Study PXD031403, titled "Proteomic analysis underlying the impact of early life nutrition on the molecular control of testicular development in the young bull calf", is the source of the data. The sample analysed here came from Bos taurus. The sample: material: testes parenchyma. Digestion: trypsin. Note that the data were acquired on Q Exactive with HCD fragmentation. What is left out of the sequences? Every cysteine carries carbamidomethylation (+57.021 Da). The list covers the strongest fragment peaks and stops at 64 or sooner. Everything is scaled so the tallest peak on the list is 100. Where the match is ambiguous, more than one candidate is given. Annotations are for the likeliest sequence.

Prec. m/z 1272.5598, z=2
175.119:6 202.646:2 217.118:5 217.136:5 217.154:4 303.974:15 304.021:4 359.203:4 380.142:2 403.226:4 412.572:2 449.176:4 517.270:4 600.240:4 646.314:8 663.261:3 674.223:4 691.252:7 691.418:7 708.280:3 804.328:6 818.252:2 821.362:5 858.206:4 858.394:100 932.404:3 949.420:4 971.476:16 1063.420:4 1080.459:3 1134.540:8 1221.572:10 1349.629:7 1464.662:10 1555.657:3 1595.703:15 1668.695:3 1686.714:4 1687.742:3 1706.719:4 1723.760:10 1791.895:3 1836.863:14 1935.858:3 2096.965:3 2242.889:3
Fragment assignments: y1 at 175.119, y3 at 403.226, y4 at 517.270, y5 at 646.314, y7 at 858.394, y8 at 971.476, y9 at 1134.540, y10 at 1221.572, y11 at 1349.629, y12 at 1464.662, y13 at 1595.703, y14 at 1723.760, y15 at 1836.863, b4 at 449.176, b6 at 708.280, b7 at 821.362, b8 at 949.420, b9 at 1080.459, b14 at 1686.714, y14-NH3 at 1706.719, b6-NH3 at 691.252, b7-NH3 at 804.328, b8-NH3 at 932.404, b9-NH3 at 1063.420, b14-H2O at 1668.695
Best match: NGNYCVLQMDQSYIPDENEVR
Probability correct: 99%
Mods: only the fixed ones
Elemental formula: C106H162N30O39S2
Explained intensity: 75%
Cleavages seen: 14 of 20
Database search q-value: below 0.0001
Protein: Bifunctional purine biosynthesis protein ATIC (ATIC, Q0VCK0)
Residues: 359-379
Organism: Bos taurus
Precursor neutral mass: 2543.105 Da
Order not fixed by the main ion series: N1-Y4, C5-V6, P15-D16, E19-V20